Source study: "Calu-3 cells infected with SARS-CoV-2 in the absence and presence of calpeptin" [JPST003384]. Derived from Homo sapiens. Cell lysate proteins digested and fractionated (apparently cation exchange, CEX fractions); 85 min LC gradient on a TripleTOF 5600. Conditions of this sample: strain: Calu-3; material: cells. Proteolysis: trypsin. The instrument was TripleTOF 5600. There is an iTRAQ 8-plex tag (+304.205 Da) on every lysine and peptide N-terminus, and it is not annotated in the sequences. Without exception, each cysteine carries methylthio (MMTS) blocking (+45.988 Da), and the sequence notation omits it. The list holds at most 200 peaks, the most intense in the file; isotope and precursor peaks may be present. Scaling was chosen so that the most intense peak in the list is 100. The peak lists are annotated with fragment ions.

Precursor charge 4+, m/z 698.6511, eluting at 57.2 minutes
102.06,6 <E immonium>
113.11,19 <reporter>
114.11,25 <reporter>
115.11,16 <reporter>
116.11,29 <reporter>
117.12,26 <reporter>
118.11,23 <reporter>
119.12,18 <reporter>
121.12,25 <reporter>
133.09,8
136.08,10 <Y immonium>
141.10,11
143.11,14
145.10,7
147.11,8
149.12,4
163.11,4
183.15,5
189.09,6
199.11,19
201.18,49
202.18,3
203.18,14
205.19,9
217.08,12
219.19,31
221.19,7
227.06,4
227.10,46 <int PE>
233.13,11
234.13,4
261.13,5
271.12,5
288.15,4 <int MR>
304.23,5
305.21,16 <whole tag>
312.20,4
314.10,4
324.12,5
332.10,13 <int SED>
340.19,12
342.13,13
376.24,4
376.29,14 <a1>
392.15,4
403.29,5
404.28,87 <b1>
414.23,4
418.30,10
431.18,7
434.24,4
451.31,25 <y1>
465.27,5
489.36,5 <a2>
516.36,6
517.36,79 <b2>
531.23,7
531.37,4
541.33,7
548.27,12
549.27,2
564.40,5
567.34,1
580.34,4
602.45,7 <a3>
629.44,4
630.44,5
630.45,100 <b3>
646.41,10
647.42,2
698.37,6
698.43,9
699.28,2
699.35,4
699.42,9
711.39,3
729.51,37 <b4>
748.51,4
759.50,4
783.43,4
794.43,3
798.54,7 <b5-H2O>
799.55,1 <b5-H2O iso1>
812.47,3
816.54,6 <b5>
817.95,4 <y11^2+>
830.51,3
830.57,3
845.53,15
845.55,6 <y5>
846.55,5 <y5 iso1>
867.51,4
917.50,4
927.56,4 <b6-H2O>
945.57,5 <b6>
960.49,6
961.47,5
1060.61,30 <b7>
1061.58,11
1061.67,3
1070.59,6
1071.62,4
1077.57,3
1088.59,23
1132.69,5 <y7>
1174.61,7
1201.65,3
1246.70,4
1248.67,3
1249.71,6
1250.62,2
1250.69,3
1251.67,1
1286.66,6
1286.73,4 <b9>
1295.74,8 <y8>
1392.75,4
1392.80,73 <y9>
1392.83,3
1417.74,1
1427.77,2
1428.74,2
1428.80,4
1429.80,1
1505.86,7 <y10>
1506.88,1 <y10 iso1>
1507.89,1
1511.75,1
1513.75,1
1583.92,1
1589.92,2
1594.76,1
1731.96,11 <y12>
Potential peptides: {"VLIVSEDPELPYMRPPLSK": "very strong, 98%"}
PTMs: only the fixed ones | Elemental formula: C114[13C]14H211N29[15N]2O35S | Calculated mass: 2790.5815 Da | Intensity explained: 57% | Protein: Apoptosis-inducing factor 1, mitochondrial (AIFM1, O95831) | Residues: 159-177 | Species: Homo sapiens | Observed mass: 2790.575 Da